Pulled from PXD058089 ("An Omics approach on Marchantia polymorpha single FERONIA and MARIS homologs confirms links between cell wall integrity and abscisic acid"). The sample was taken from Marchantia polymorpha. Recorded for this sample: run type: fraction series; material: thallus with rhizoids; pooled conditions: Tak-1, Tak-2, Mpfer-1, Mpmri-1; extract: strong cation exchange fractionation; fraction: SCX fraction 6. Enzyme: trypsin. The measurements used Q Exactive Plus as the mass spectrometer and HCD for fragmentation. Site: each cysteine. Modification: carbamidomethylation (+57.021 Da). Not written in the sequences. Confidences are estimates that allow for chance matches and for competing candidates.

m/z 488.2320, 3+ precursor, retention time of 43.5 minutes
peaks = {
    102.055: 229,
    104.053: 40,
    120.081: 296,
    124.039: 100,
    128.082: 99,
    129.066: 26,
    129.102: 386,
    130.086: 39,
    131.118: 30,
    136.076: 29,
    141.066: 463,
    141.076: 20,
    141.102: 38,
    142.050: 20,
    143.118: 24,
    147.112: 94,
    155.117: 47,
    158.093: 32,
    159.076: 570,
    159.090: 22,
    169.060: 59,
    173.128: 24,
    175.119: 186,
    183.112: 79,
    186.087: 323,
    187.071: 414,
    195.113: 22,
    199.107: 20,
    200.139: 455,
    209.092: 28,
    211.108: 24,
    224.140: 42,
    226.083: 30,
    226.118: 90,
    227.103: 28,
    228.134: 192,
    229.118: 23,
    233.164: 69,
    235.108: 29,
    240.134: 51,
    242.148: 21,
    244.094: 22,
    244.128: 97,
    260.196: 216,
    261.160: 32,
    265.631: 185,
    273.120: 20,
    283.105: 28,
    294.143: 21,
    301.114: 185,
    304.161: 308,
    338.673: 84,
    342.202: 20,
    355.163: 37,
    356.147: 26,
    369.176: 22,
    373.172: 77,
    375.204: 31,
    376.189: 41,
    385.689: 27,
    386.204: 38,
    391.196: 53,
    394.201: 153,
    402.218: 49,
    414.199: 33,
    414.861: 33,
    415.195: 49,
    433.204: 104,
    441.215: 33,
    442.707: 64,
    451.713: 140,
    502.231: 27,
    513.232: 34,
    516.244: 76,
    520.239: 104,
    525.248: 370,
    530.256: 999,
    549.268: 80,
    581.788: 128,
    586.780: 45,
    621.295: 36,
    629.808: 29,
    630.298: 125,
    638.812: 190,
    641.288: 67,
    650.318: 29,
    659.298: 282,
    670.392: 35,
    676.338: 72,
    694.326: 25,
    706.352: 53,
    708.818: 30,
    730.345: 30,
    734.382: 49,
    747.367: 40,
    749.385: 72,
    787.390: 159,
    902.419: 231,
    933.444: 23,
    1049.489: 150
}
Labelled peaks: y1 +R = 175.119, y2 +E = 304.161, y3 +E = 433.204, y4 +P = 530.256, y4 2+ = 265.631, y5 +E = 659.298, y6 +K = 787.390, y6 2+ = 394.201, y7 +D = 902.419, y7 2+ = 451.713, y8 +F = 1049.489, y8 2+ = 525.248, y9 2+ +L = 581.788, y10 2+ +N = 638.812, b2 +GE = 187.071, b3 +N = 301.114, b4 +L = 414.199, y1-NH3 = 158.093, y3-H2O = 415.195, y4-NH3 = 513.232, y5-H2O = 641.288, y6-NH3 2+ = 385.689, y7-H2O 2+ = 442.707, y8-H2O 2+ = 516.244, y10-H2O 2+ = 629.808, y10-NH3 2+ = 630.298, y11-H2O 2+ = 694.326, b2-H2O = 169.060, b3-H2O = 283.105, a2 = 159.076, a3 = 273.120, a4 = 386.204, internal EP-CO = 199.107, internal NL-CO = 200.139, internal EP-H2O = 209.092, internal EN-H2O = 226.083, internal EP = 227.103, internal NL = 228.134, internal LF-CO = 233.164, internal EN = 244.094, internal DK = 244.128, internal LF = 261.160, internal DKE-H2O = 355.163, internal EPE = 356.147, internal DKE = 373.172, internal NLF = 375.204, internal LFD = 376.189, internal FDK = 391.196, internal FDKE = 520.239, immonium E = 102.055, immonium F = 120.081
Best candidate: GENLFDKEPEER
Assignment confidence: 99%
Chemical formula: C62H95N17O24
Precursor error: +0.4 ppm
Matched intensity: 69%
Backbone bonds with an ion: 10 of 11
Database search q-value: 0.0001
Species: Marchantia polymorpha
Precursor neutral mass: 1461.674 Da